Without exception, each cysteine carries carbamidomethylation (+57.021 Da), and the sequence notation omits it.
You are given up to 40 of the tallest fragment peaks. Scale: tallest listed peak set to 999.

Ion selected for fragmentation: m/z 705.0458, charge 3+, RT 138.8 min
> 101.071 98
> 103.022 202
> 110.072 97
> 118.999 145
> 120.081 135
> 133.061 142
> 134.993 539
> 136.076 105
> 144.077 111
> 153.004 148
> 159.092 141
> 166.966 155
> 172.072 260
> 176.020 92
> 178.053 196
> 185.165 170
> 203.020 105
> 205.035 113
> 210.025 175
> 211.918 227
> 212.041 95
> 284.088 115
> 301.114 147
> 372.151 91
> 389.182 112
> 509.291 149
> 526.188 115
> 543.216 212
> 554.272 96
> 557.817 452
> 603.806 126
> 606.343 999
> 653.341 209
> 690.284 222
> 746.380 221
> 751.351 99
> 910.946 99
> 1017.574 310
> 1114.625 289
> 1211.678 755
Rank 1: [Carbamyl]-QEAGGGFVLPPPGTDLVFLR
Assignment confidence: probable, 90%
Not ruled out: nothing close
Modifications: carbamylation on the N-terminus
Theoretical neutral mass: 2112.1004 Da
Bonds covered: 8 of 19
Source protein: Methyl-CpG-binding domain protein 1 (MBD1, Q9UIS9)
Protein positions: 441-460
Species: Homo sapiens
Residues the ladder does not order: V8-L9, P12-R20
Peak identities:
> 101.071 98 = immonium Q
> 103.022 202 = ?
> 110.072 97 = ?
> 118.999 145 = ?
> 120.081 135 = immonium F
> 133.061 142 = ?
> 134.993 539 = ?
> 136.076 105 = ?
> 144.077 111 = a1
> 153.004 148 = ?
> 159.092 141 = ?
> 166.966 155 = ?
> 172.072 260 = b1
> 176.020 92 = ?
> 178.053 196 = ?
> 185.165 170 = ?
> 203.020 105 = ?
> 205.035 113 = ?
> 210.025 175 = ?
> 211.918 227 = ?
> 212.041 95 = ?
> 284.088 115 = b2-NH3
> 301.114 147 = b2
> 372.151 91 = b3
> 389.182 112 = ?
> 509.291 149 = y9 2+
> 526.188 115 = b6-NH3
> 543.216 212 = b6
> 554.272 96 = ?
> 557.817 452 = y10 2+
> 603.806 126 = ?
> 606.343 999 = y11 2+
> 653.341 209 = ?
> 690.284 222 = b7
> 746.380 221 = ?
> 751.351 99 = ?
> 910.946 99 = ?
> 1017.574 310 = y9
> 1114.625 289 = y10
> 1211.678 755 = y11

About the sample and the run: The specimen is from Homo sapiens. Digested with trypsin. MS2 fragmentation method: HCD.